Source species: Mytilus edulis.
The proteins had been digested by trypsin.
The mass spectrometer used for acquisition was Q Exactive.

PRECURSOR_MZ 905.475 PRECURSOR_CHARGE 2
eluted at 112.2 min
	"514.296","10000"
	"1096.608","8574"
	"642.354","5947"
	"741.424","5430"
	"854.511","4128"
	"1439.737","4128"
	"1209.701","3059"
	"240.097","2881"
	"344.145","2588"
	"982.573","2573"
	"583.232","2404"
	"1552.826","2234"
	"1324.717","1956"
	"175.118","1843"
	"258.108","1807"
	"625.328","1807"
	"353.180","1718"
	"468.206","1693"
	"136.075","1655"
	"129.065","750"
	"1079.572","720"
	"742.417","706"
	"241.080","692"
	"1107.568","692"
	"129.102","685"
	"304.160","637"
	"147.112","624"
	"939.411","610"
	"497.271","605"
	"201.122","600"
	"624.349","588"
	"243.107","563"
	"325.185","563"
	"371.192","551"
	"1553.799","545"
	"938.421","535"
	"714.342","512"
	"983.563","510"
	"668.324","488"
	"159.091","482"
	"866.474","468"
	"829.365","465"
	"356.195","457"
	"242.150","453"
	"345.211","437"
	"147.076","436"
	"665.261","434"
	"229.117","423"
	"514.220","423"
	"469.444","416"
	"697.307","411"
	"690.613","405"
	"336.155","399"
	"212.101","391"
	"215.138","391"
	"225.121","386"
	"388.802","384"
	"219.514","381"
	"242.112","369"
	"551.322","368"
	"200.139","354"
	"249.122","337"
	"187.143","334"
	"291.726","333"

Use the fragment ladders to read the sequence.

Given a precursor m/z of 905.475 and a charge of 2+, the neutral mass equals 1808.935 Da.

y-ion ladder, read starting at the C-terminus, from H2O plus a proton (19.018):
y1 175.118: +156.100 = R
y2 304.160: +129.042 = E
y4 514.296: +210.136 = possibly L/I + P (order not shown)
y5 642.354: +128.058 = Q
y6 741.424: +99.070 = V
y7 854.511: +113.087 = L/I
y8 982.573: +128.062 = Q
y9 1096.608: +114.035 = N
y10 1209.701: +113.093 = L/I
y11 1324.717: +115.016 = D
y12 1439.737: +115.020 = D
y13 1552.826: +113.089 = L/I
Last y -> MH+ (whole peptide): 257.12 = possibly A + W, or E + Q (order not shown)

b fragments, read from the N-terminus, starting with one proton (1.007):
b2 258.108: +257.101 = possibly A + W, or C(+57.02) + P, or E + Q (order not shown)
b3 371.192: +113.084 = L/I

These singly charged ions give only part of the sequence: [257.101]LDDLNQLVQ[210.136]ER. Read L as L or I.

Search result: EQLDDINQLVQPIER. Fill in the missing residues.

Gap 257.101 -> EQ (257.101)
Gap 210.136 -> PI (210.137)
The whole peptide comes to 1808.927 Da, against 1808.935 measured.

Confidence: 99%
Fragment matches: [(514.296, "y4"), (1096.608, "y9"), (642.354, "y5"), (741.424, "y6"), (854.511, "y7"), (1439.737, "y12"), (1209.701, "y10"), (240.097, "b2-H2O"), (344.145, "internal LDD"), (982.573, "y8"), (583.232, "b5-H2O"), (1552.826, "y13"), (1324.717, "y11"), (175.118, "y1"), (258.108, "b2"), (625.328, "y5-NH3"), (353.180, "b3-H2O"), (468.206, "b4-H2O"), (1079.572, "y9-NH3"), (241.080, "b2-NH3"), (304.160, "y2"), (939.411, "b8-NH3"), (497.271, "y4-NH3"), (201.122, "internal LD-CO"), (624.349, "y5-H2O"), (243.107, "internal NQ"), (325.185, "internal VQP"), (371.192, "b3"), (938.421, "b8-H2O"), (356.195, "internal INQ"), (242.150, "internal QL"), (229.117, "internal LD"), (697.307, "b6-NH3")]